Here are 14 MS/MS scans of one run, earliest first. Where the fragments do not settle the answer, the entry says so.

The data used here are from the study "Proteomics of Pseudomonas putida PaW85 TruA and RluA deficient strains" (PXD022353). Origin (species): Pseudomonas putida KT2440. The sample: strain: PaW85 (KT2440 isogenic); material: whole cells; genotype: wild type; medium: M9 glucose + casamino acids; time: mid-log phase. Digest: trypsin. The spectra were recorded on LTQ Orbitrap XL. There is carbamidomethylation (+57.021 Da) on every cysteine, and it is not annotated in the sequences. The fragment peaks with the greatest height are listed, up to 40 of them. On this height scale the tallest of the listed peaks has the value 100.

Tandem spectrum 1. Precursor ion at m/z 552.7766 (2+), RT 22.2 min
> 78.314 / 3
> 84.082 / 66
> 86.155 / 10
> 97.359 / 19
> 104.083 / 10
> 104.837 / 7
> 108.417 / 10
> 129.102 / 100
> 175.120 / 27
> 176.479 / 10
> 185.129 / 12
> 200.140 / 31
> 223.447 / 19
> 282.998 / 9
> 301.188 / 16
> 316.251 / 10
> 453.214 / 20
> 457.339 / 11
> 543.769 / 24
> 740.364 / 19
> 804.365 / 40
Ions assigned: 175.120 [y1], 804.365 [y6], 453.214 [y7 2+], 200.140 [b2], 301.188 [b3], 543.769 [prec-H2O 2+], 84.082 [imm K-NH3]
Best match: KATPEQM(+15.99)QR
How sure: 90%

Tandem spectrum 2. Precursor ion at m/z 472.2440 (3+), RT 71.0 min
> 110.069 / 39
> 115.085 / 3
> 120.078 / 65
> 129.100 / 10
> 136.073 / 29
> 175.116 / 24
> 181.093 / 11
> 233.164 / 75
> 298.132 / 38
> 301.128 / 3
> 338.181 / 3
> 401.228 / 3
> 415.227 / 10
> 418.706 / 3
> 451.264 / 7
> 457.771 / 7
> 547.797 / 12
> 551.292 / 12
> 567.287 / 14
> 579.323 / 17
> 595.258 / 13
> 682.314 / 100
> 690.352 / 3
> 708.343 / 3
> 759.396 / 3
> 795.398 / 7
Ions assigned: 175.116 [y1], 338.181 [y2], 451.264 [y3], 579.323 [y4], 595.258 [b5], 298.132 [b5 2+], 708.343 [b6], 418.706 [b7 2+], 690.352 [y5-NH3], 110.069 [imm H], 136.073 [imm Y]
Best match: GHREDLQQLYR
How sure: 99%

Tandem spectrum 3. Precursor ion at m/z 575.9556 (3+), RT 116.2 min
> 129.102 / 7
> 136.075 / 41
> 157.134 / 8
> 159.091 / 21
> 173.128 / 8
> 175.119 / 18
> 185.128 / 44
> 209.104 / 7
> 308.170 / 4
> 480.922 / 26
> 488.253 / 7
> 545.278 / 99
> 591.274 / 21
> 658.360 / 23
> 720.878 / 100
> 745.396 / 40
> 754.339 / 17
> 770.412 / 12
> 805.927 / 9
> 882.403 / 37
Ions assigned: 175.119 [y1], 488.253 [y5], 545.278 [y6], 658.360 [y7], 745.396 [y8], 591.274 [b5], 754.339 [b6], 882.403 [b7], 136.075 [imm Y]
Best match: KGEEFYQVSLGGNAAR
How sure: 99%

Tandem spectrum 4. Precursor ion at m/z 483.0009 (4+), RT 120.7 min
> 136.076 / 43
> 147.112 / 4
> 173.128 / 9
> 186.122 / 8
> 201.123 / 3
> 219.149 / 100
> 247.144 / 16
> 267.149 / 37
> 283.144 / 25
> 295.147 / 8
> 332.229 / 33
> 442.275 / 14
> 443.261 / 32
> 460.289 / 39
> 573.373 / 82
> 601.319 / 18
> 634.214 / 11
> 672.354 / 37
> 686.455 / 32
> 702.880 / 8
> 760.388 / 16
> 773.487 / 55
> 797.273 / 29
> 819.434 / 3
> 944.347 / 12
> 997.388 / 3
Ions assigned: 147.112 [y1], 332.229 [y3], 460.289 [y4], 573.373 [y5], 686.455 [y6], 773.487 [y7], 702.880 [y12 2+], 760.388 [y13 2+], 247.144 [b2], 442.275 [y4-H2O], 443.261 [y4-NH3], 219.149 [a2], 173.128 [int LS-CO], 186.122 [int GK], 201.123 [int LS], 136.076 [imm Y]
Best match: VFYDKDCDLSIIQGKK
How sure: 99%

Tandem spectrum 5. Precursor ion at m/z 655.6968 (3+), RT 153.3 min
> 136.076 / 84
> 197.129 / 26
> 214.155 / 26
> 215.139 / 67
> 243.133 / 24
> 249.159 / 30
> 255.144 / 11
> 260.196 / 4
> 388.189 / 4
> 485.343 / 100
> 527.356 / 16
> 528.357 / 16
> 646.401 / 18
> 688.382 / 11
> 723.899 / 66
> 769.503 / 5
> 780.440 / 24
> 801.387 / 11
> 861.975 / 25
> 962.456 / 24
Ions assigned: 260.196 [y2], 485.343 [y4], 688.382 [y12 2+], 723.899 [y13 2+], 780.440 [y14 2+], 861.975 [y15 2+], 243.133 [b2], 388.189 [b3-H2O], 215.139 [a2], 136.076 [imm Y]
Best match: ELYIASNAFKLDDPKLK
How sure: 90%

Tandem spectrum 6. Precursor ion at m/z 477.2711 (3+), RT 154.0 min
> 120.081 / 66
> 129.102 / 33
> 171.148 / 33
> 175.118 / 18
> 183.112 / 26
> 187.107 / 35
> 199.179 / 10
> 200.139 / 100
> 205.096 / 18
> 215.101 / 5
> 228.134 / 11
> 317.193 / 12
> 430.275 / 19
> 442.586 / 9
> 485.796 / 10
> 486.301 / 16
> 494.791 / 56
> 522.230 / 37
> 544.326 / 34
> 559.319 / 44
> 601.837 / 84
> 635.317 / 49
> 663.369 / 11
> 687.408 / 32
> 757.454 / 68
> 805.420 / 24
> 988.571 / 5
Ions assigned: 175.118 [y1], 317.193 [y3], 430.275 [y4], 559.319 [y5], 687.408 [y6], 988.571 [y9], 494.791 [y9 2+], 544.326 [y10 2+], 601.837 [y11 2+], 228.134 [b2], 200.139 [a2], 187.107 [int VS], 215.101 [int DV]
Best match: NLDVSTLKELAAR
How sure: 99%

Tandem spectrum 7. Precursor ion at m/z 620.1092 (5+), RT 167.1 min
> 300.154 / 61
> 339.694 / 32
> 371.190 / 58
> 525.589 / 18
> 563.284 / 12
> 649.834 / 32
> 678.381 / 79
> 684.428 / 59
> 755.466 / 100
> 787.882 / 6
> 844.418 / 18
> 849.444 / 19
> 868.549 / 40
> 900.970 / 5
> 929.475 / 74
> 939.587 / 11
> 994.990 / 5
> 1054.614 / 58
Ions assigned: 678.381 [y6], 339.694 [y6 2+], 849.444 [y8], 787.882 [b15 2+], 525.589 [b15 3+], 844.418 [b16 2+], 563.284 [b16 3+], 900.970 [b17 2+], 929.475 [b18 2+], 994.990 [b19 2+]
Best match: LAHDGDSKDGSIHIQLLGMQMGNPYVATK
How sure: 90%

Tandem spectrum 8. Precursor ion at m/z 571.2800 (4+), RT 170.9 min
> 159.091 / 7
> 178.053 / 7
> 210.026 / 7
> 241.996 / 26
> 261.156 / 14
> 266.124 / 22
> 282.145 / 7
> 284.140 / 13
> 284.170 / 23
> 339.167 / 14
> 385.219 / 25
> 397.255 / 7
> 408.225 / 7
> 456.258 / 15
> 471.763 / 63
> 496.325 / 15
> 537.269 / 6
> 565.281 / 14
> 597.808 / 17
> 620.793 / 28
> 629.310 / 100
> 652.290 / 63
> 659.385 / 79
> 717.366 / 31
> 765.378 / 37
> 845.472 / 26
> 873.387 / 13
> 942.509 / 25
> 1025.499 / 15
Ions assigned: 261.156 [y2], 408.225 [y3], 537.269 [y4], 652.290 [y5], 765.378 [y6], 1025.499 [y8], 385.219 [b3], 456.258 [b4], 717.366 [b6], 565.281 [b9 2+], 629.310 [b10 2+], 620.793 [b10-NH3 2+], 266.124 [int QH]
Best match: RLDANFFQHQPYLDEFNK
How sure: 99%

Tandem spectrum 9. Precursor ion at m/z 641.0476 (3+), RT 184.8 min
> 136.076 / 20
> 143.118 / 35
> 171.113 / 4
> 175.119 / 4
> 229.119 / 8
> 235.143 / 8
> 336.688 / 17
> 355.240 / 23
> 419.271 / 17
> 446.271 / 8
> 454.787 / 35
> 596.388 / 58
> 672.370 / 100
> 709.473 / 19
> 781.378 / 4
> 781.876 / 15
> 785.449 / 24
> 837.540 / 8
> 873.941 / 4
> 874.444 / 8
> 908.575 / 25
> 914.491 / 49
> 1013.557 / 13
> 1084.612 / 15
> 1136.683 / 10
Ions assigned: 175.119 [y1], 446.271 [y4], 672.370 [y6], 336.688 [y6 2+], 785.449 [y7], 914.491 [y8], 1013.557 [y9], 1084.612 [y10], 596.388 [b6], 709.473 [b7], 355.240 [b7 2+], 837.540 [b8], 419.271 [b8 2+], 908.575 [b9], 454.787 [b9 2+], 1136.683 [b11], 143.118 [int AV-CO], 171.113 [int AV], 229.119 [int VE]
Best match: RLAALALQAVELPEGTLR
How sure: 99%

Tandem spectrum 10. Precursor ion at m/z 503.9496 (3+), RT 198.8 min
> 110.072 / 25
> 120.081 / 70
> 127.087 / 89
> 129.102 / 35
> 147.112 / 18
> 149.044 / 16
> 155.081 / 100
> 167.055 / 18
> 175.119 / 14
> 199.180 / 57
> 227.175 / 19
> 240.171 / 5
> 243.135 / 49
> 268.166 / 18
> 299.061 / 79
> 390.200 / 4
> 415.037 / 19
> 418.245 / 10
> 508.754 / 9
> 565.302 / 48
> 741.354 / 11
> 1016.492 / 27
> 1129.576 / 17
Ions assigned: 147.112 [y1], 1016.492 [y8], 508.754 [y8 2+], 1129.576 [y9], 565.302 [y9 2+], 155.081 [b2], 268.166 [b3], 129.102 [y1-H2O], 127.087 [a2], 240.171 [a3], 199.180 [int LL-CO], 227.175 [int LL], 243.135 [int IE], 110.072 [imm H], 120.081 [imm F]
Best match: GPLLLDDFHLIEK
How sure: 45%
Also possible: GPLLLDDFHLLEK, probability 45%
The sequence fits with Ile and with Leu.

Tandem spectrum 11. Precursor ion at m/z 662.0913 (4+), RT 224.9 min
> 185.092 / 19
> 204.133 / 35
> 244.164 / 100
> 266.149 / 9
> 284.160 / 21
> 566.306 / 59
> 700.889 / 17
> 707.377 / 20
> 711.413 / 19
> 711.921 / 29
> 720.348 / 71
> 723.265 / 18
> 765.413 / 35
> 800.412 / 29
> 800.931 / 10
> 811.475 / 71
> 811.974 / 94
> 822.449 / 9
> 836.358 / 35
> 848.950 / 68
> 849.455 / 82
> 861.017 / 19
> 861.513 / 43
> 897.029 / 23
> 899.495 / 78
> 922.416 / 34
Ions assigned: 204.133 [y2], 899.495 [y8], 707.377 [y12 2+], 848.950 [y15 2+], 566.306 [y15 3+], 836.358 [b7], 266.149 [int PSV-H2O], 284.160 [int PSV], 849.455 [y15 2+ 13C]
Best match: AQMNYDLIPSVIYTHPEIAWVGK
How sure: 90%

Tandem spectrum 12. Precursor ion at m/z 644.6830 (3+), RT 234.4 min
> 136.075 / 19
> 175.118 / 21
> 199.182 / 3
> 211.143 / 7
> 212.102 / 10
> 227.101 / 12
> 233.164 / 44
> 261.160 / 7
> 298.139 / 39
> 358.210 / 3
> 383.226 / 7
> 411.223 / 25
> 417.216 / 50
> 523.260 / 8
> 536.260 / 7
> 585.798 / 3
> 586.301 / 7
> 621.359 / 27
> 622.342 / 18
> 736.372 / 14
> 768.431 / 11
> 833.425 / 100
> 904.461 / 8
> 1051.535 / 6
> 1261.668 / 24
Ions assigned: 175.118 [y1], 523.260 [y4], 736.372 [y6], 833.425 [y7], 417.216 [y7 2+], 904.461 [y8], 1051.535 [y9], 1261.668 [y11], 261.160 [b2], 358.210 [b3], 768.431 [b7], 233.164 [a2], 211.143 [int IP], 212.102 [int PN], 227.101 [int PE], 298.139 [int PEA], 411.223 [int IPEA], 621.359 [int PEALPL]
Best match: FIPEALPLFAPNVNSFR
How sure: 99%

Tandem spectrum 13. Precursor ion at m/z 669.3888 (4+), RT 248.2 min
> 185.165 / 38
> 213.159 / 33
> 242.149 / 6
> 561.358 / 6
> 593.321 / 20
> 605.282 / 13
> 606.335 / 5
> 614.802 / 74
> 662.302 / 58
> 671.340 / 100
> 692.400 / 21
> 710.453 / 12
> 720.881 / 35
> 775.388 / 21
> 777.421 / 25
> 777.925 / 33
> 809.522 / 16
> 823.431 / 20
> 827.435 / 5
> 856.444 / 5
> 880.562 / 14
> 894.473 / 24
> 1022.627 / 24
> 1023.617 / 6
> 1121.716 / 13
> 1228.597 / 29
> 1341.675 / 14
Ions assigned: 593.321 [y6], 692.400 [y7], 823.431 [y8], 894.473 [y9], 1228.597 [y13], 614.802 [y13 2+], 1341.675 [y14], 671.340 [y14 2+], 720.881 [y15 2+], 777.421 [y16 2+], 710.453 [b7], 809.522 [b8], 880.562 [b9], 1022.627 [b11], 1121.716 [b12], 561.358 [b12 2+], 185.165 [int VL-CO], 213.159 [int VL], 242.149 [int QL], 777.925 [y16 2+ 13C]
Best match: KQLLIGGVAAAVLVLGGGYAMVSSSGKK
How sure: 90%

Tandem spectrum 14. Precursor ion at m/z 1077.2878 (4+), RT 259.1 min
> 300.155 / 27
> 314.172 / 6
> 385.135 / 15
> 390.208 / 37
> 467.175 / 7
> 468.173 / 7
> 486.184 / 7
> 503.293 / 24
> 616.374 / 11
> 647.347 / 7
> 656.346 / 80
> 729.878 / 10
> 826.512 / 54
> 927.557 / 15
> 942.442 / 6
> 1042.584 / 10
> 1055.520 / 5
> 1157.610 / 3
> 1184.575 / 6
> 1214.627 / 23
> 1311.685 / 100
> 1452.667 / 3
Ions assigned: 390.208 [y4], 503.293 [y5], 616.374 [y6], 826.512 [y8], 927.557 [y9], 1042.584 [y10], 1157.610 [y11], 1214.627 [y12], 1311.685 [y13], 656.346 [y13 2+], 729.878 [y14 2+], 300.155 [b3], 942.442 [b9], 1055.520 [b10], 647.347 [y13-H2O 2+], 314.172 [int AEL], 385.135 [int PGDD], 467.175 [int STYD], 486.184 [int PGDDT]
Best match: ADLVDDAELLELVEMEVRDLLSTYDFPGDDTPIIIGSAR
How sure: 90%